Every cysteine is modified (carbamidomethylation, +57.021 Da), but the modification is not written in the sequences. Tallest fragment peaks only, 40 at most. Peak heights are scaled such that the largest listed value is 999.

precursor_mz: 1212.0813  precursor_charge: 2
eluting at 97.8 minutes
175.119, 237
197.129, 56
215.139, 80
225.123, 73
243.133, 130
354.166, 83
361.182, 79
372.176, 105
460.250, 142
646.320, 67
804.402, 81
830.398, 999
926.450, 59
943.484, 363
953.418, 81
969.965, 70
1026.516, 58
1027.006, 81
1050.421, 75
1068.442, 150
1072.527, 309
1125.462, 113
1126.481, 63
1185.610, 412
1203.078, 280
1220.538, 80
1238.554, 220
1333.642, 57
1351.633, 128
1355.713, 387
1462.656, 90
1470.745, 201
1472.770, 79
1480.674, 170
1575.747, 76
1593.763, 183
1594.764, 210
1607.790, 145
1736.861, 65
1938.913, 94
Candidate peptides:
1) ELELSDEHDGIIELPSGEVGER	0.99
Molecular formula: C102H163N27O41
Calculated mass: 2422.1500 Da
Error: -0.8 ppm
Intensity explained: 95%
Bonds covered: 17 of 21
Source protein: Phenylalanine--tRNA ligase beta subunit (pheT, Q5LMS3)
Species: Ruegeria pomeroyi
Observed mass: 2422.148 Da
Peak labels: y1 = 175.119 | a2 = 215.139 | b2-H2O = 225.123 | b2 = 243.133 | b3-H2O = 354.166 | y3 = 361.182 | b3 = 372.176 | y4 = 460.250 | y6 = 646.320 | y15^2 = 804.402 | y8 = 830.398 | y17^2 = 926.450 | y9 = 943.484 | b8 = 953.418 | y18^2 = 969.965 | b9-H2O = 1050.421 | b9 = 1068.442 | y10 = 1072.527 | b10 = 1125.462 | y11 = 1185.610 | p-H2O^2 = 1203.078 | b11-H2O = 1220.538 | b11 = 1238.554 | b12-H2O = 1333.642 | b12 = 1351.633 | y13 = 1355.713 | b13-H2O = 1462.656 | y14 = 1470.745 | b13 = 1480.674 | b14-H2O = 1575.747 | b14 = 1593.763 | b14 iso1 = 1594.764 | y15 = 1607.790 | y16 = 1736.861 | y18 = 1938.913

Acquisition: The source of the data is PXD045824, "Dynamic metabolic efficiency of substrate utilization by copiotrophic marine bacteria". The study's record names Alteromonas macleodii and Ruegeria pomeroyi DSS-3. Conditions of this sample: strain: DSS-3; material: cells; medium: glucose + acetate. Digested with trypsin. The peptides were measured on Orbitrap Fusion.